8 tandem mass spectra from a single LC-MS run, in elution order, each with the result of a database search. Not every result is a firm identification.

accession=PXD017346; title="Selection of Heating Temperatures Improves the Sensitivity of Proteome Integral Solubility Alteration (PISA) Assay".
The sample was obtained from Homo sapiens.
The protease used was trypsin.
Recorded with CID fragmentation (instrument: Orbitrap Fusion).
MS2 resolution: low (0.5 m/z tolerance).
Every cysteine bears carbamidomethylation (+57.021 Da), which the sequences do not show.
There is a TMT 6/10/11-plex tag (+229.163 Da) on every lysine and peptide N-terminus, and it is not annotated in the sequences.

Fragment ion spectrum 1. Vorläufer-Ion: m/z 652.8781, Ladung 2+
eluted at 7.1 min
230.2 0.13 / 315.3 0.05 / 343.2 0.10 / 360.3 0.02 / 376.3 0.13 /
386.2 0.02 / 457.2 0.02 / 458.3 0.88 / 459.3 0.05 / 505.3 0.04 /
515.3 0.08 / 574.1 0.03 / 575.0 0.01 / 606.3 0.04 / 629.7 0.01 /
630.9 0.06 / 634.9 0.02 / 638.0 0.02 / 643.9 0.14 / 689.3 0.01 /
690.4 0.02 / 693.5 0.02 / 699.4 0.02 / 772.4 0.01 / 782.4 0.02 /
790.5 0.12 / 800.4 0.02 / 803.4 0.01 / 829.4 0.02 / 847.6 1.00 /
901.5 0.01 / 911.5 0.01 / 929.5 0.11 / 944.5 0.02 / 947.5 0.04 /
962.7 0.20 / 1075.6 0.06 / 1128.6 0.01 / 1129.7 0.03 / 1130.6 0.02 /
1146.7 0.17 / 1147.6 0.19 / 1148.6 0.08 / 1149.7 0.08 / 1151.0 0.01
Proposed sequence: LDGPSTEK, 0.99
Mods: only the fixed ones
Source protein: Transcription elongation factor A protein 1 (TCEA1, P23193)
Peptide ends: one end was not made by the enzyme
Fragment assignments:
  315.3 a1+
  343.2 b1+
  376.3 y1+
  458.3 b2+
  459.3 b2+ isotope
  505.3 y2+
  515.3 b3+
  606.3 y3+
  643.9 p-H2O++
  693.5 y4+
  790.5 y5+
  829.4 y6-H2O+
  847.6 y6+
  929.5 b7+
  944.5 y7-H2O+
  962.7 y7+

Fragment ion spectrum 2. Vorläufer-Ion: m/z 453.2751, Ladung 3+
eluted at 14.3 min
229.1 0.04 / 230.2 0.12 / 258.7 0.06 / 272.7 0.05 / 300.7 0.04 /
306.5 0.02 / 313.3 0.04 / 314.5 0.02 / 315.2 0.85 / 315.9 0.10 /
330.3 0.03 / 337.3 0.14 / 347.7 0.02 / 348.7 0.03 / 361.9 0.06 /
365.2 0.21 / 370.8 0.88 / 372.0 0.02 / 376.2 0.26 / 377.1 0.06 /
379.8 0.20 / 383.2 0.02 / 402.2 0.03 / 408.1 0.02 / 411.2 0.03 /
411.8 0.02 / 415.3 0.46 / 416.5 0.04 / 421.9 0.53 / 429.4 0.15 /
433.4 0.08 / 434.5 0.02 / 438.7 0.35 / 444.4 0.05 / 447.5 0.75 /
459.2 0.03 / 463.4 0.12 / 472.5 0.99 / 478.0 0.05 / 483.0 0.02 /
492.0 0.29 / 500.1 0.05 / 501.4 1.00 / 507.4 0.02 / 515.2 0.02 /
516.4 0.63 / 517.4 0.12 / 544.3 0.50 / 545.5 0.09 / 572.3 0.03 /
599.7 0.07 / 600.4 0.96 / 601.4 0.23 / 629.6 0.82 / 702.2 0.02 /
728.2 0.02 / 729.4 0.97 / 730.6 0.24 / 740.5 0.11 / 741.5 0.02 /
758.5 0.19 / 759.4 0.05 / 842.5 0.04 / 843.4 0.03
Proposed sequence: DGVVEIT(-h2o)GK, 0.85; alternatively another sequence or form, 0.15
Mods: dehydration on T7
Source protein: Heat shock protein beta-1 (HSPB1, P04792)
Fragment assignments:
  258.7 y3++
  300.7 b4++
  315.2 y4++
  365.2 b5++
  376.2 y1+
  377.1 y1+ isotope
  379.8 y5++
  402.2 b2+
  415.3 y2-H2O+
  416.5 y2-H2O+ isotope
  421.9 b6++
  429.4 y6++
  433.4 y2+
  434.5 y2+ isotope
  447.5 p-H2O+++
  463.4 b7++
  492.0 b8++
  501.4 b3+
  507.4 y8++
  516.4 y3+
  517.4 y3+ isotope
  600.4 b4+
  601.4 b4+ isotope
  629.6 y4+
  729.4 b5+
  730.6 b5+ isotope
  740.5 y5-H2O+
  741.5 y5-H2O+ isotope
  758.5 y5+
  759.4 y5+ isotope
  842.5 b6+
  843.4 b6+ isotope

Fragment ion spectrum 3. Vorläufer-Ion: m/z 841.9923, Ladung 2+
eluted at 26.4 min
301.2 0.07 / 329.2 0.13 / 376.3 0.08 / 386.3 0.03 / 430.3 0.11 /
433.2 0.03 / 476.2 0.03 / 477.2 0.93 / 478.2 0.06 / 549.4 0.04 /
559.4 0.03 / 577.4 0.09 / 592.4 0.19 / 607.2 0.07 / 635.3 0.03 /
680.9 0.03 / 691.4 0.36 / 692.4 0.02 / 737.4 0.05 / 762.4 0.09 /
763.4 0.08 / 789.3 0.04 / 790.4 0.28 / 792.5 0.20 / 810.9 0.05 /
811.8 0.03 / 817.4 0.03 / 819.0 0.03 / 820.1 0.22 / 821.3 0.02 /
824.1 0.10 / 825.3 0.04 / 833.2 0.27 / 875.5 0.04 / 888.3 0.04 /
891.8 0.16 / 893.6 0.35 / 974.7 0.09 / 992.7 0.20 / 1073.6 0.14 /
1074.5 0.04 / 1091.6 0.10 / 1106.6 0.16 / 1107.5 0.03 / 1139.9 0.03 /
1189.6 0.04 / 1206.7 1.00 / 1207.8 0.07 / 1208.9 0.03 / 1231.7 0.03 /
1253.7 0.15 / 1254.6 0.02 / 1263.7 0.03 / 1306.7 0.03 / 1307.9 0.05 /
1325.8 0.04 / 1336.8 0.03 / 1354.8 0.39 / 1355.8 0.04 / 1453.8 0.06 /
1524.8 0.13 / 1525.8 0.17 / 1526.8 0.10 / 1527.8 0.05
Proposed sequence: VTFNVTTVDTK, 0.99
Mods: only the fixed ones
Source protein: Chloride intracellular channel protein 1 (CLIC1, O00299)
Peptide ends: one end was not made by the enzyme
Fragment assignments:
  301.2 a1+
  329.2 b1+
  376.3 y1+
  430.3 b2+
  477.2 y2+
  478.2 y2+ isotope
  549.4 a3+
  559.4 b3-H2O+
  577.4 b3+
  592.4 y3+
  691.4 y4+ or b4+
  762.4 a5+
  790.4 b5+
  792.5 y5+
  833.2 p-H2O++
  875.5 y6-H2O+
  891.8 b6+
  893.6 y6+
  974.7 b7-H2O+ or y7-H2O+
  992.7 y7+ or b7+
  1073.6 b8-H2O+
  1091.6 b8+
  1106.6 y8+
  1107.5 y8+ isotope
  1189.6 b9-NH3+
  1206.7 b9+
  1207.8 b9+ isotope
  1253.7 y9+
  1254.6 y9+ isotope
  1307.9 b10+
  1336.8 y10-H2O+
  1354.8 y10+
  1355.8 y10+ isotope

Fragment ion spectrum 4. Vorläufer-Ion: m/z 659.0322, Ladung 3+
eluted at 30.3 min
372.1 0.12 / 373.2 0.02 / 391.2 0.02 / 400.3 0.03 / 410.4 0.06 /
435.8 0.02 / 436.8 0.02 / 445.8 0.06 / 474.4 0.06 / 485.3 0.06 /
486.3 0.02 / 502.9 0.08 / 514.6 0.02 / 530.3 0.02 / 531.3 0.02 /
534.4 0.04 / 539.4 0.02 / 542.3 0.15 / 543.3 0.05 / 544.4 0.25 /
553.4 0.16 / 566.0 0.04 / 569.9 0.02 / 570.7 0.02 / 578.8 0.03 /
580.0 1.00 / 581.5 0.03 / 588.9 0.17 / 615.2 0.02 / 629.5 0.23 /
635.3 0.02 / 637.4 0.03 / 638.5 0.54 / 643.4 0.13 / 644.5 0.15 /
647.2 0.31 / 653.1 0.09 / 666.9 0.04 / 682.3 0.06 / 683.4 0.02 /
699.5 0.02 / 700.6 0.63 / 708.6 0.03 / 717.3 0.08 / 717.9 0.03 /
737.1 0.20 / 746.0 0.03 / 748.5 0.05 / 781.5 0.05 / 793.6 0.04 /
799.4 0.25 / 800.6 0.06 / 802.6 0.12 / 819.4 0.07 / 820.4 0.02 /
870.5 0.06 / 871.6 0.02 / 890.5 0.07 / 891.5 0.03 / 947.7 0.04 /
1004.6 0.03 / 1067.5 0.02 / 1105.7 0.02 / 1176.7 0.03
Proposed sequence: not identified

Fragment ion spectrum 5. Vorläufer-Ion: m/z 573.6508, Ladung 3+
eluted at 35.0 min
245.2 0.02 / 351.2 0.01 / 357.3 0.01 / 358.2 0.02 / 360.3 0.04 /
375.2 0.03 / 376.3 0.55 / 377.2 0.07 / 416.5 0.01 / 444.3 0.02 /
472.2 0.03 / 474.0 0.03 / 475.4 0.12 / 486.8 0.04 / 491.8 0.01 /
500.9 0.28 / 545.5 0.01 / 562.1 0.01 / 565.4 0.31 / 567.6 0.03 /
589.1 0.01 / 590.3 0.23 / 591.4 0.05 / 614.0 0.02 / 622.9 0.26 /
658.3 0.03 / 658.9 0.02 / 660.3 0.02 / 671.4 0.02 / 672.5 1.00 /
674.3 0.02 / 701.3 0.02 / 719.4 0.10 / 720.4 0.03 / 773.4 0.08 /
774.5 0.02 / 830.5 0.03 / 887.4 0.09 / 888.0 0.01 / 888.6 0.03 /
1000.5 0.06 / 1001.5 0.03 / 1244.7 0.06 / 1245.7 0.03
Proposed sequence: WEDIGGLEDVK, 0.99
Mods: only the fixed ones
Source protein: Transitional endoplasmic reticulum ATPase (VCP, P55072)
Peptide ends: one end was not made by the enzyme
Fragment assignments:
  360.3 y4++
  376.3 y1+
  377.2 y1+ isotope
  444.3 b6++
  474.0 y7++
  475.4 y2+
  500.9 b7++
  565.4 b8++
  590.3 y3+
  591.4 y3+ isotope
  622.9 b9++
  672.5 b10++
  701.3 y4-H2O+
  719.4 y4+
  720.4 y4+ isotope
  773.4 b4+
  774.5 b4+ isotope
  830.5 b5+
  887.4 b6+
  1000.5 b7+
  1001.5 b7+ isotope
  1244.7 b9+
  1245.7 b9+ isotope

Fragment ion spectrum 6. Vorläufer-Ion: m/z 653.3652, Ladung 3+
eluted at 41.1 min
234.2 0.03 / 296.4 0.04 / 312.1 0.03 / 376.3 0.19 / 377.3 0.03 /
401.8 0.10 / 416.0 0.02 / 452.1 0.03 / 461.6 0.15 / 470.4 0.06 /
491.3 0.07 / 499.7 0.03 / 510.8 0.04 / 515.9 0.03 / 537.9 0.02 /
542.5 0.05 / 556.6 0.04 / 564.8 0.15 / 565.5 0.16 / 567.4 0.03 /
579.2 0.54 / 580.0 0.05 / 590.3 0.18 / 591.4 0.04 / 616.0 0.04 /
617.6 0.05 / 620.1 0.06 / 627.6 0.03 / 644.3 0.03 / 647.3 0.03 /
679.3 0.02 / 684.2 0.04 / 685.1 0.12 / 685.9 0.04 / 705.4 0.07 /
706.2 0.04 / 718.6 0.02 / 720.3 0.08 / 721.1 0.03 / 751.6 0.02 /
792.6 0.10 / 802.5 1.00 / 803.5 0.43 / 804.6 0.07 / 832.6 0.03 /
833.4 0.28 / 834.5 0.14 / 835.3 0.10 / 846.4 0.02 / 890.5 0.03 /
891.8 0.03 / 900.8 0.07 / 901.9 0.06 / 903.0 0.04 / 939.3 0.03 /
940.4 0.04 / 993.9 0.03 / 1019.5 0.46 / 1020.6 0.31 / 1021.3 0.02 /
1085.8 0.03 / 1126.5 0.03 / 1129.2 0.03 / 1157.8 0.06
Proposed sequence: FITEIWHPN(deam)VDK, 0.99
Mods: deamidation on N9
Source protein: Ubiquitin-conjugating enzyme E2 G1 (UBE2G1, P62253)
Fragment assignments:
  376.3 y1+
  401.8 y5++
  461.6 y6-H2O++ or y6-NH3++
  470.4 y6++
  491.3 y2+
  579.2 b7++
  590.3 y3+
  685.1 b9++
  705.4 y4+
  706.2 y4+ isotope
  720.3 b4+
  721.1 b4+ isotope
  802.5 y5+
  803.5 y5+ isotope
  833.4 b5+
  834.5 b5+ isotope
  1019.5 b6+
  1020.6 b6+ isotope

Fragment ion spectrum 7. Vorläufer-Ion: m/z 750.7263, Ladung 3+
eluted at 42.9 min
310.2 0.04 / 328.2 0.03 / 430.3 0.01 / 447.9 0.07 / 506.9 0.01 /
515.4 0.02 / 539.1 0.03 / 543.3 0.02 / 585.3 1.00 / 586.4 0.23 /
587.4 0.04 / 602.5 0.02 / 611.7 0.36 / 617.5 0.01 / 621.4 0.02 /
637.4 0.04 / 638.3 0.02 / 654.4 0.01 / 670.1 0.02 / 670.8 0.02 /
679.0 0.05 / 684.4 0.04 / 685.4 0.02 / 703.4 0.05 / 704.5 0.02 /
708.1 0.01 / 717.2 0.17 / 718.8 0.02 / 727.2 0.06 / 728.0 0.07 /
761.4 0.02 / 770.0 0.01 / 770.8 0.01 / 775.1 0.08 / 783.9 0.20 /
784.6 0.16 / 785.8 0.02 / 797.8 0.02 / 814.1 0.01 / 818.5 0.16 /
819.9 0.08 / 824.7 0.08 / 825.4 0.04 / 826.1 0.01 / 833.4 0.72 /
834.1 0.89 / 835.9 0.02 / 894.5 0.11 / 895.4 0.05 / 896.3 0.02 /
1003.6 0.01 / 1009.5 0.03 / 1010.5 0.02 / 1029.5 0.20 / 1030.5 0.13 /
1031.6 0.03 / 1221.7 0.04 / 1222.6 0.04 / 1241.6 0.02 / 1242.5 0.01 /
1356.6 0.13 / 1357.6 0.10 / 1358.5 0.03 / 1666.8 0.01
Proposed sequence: SLLCDPNPDDPLVPEIAR, 0.99
Mods: only the fixed ones
Peptide ends: one end was not made by the enzyme
Fragment assignments:
  430.3 b2+
  447.9 y8++
  515.4 a3+
  543.3 b3+
  585.3 y5+
  586.4 y5+ isotope
  611.7 y11++
  621.4 b9++
  670.1 b10-H2O++
  679.0 b10++
  684.4 y6+
  703.4 b4+
  704.5 b4+ isotope
  717.2 y13++
  727.2 b11++
  783.9 b12++
  818.5 b5+
  824.7 b13-H2O++
  833.4 b13++
  894.5 y8+
  895.4 y8+ isotope
  1009.5 y9+
  1010.5 y9+ isotope
  1029.5 b7+
  1030.5 b7+ isotope
  1221.7 y11+
  1222.6 y11+ isotope
  1356.6 b10+
  1357.6 b10+ isotope

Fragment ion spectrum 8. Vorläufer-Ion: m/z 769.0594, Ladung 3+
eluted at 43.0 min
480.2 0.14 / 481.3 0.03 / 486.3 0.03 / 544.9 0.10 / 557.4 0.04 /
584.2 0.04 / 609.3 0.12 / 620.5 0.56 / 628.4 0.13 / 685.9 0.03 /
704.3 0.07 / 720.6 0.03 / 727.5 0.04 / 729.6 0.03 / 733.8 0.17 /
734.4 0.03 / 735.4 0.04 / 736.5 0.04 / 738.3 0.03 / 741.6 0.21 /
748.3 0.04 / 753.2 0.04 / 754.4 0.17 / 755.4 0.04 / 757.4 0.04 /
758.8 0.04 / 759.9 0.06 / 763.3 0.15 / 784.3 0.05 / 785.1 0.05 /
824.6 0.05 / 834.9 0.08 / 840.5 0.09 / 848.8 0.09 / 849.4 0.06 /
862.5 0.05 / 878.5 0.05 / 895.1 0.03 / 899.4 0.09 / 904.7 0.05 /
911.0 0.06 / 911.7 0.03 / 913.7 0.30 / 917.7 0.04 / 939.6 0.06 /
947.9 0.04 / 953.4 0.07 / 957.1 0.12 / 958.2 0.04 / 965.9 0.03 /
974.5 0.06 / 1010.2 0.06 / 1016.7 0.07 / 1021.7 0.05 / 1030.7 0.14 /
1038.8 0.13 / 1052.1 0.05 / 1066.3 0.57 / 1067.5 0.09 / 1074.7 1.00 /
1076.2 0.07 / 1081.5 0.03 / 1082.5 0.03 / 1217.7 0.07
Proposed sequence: GAQAAIVVYDITNEESFAR with a sodium ion in place of a proton (+21.982 Da); the site is not settled, 0.90
Source protein: Ras-related protein Rab-5A (RAB5A, P20339)
Fragment assignments:
  480.2 y4+
  481.3 y4+ isotope
  486.3 b3+
  557.4 b4+
  609.3 y5+
  620.5 b10++
  628.4 b5+
  727.5 b12++
  733.8 y12++
  738.3 y6+
  741.6 b6+
  763.3 p-H2O+++
  840.5 b7+
  848.8 b14++
  913.7 b15++
  939.6 b8+
  953.4 y8+
  957.1 b16++
  974.5 y17++
  1010.2 y18++
  1030.7 b17++
  1066.3 b18++
  1074.7 a9+